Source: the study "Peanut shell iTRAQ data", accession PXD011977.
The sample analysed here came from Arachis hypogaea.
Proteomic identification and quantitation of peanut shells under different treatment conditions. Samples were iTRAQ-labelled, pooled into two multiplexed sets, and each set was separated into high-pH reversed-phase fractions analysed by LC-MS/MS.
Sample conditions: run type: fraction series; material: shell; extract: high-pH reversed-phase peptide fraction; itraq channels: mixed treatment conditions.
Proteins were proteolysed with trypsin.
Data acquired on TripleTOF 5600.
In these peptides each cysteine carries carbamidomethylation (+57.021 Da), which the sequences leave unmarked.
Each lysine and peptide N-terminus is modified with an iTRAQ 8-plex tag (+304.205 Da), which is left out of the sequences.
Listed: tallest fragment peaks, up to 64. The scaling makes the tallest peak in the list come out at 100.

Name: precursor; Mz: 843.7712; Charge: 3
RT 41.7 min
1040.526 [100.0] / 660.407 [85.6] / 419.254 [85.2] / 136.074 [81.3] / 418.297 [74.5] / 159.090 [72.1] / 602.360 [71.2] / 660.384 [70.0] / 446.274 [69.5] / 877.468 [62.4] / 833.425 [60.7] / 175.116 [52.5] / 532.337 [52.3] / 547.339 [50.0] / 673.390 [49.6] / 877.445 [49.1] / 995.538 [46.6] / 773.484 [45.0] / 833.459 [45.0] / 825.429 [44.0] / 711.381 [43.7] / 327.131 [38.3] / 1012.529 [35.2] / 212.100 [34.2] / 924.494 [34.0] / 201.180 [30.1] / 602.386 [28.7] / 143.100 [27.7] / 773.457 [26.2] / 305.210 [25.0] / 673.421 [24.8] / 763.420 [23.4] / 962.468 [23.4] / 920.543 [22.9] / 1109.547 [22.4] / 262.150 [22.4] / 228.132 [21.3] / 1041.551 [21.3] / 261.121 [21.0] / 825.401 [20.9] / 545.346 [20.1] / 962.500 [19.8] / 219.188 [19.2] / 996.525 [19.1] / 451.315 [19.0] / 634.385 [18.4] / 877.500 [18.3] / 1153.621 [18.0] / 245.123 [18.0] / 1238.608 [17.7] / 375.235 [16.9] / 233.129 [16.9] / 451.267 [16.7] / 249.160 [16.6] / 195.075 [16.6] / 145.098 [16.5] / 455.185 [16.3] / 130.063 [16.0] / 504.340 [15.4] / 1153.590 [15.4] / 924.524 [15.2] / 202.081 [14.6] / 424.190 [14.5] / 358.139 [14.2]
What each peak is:
ion	m/z
Imm-Y	136.074
y1	175.116
tag ion	305.210
b1	419.254
internal PYY	424.190
y3	451.267
a2	504.340
b2	532.337
b3	660.407
y5	711.381
b4	773.484
y6	825.429
b5	920.543
y7	924.494
y8	995.538
Putative peptide: NIQIFADNSNLAVNPYYIR (almost certain)
Mods: only the fixed ones | Formula: C108[13C]7H177N30[15N]O33 | Theoretical neutral mass: 2528.3330 Da | Explained intensity: 30% | Bonds covered: 11 of 18 | Measured neutral mass: 2528.292 Da | Order not shown by the fragments: A6-L11, P15-Y16, Y17-I18
Likely interfering peptide: IESEGGYIETWNPNNQEFECAGVALSR (4+), giving y2 262.150, y3 375.235, y4 446.274, b2 547.339, y6 602.360, y8 833.425, y9 962.468, b7 1040.526, y10 1109.547